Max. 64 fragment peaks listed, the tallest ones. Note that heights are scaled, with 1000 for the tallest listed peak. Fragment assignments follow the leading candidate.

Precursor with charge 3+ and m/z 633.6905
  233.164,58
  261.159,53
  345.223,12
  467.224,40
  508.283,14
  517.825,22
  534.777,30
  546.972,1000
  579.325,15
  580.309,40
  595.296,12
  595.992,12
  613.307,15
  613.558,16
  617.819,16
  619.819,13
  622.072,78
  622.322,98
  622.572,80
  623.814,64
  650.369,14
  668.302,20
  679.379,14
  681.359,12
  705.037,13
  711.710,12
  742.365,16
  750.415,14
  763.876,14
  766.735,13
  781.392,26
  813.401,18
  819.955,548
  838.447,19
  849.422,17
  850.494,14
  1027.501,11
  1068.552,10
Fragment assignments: none
First choice: no confident match

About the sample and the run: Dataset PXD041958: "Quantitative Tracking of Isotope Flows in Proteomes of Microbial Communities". Chemoautotrophic acid mine drainage biofilms grown in laboratory bioreactors with (15NH4)2SO4 as nitrogen source; whole-cell protein extract digested and analysed by LC-MS/MS on an LTQ Orbitrap Velos with Orbitrap MS2. Sample conditions: organism: acid mine drainage microbial community; material: biofilm; time: time point 0; setting: laboratory bioreactor, 40 °C, aerobic. Proteolysis was carried out with trypsin. Acquired on LTQ Orbitrap Velos with CID.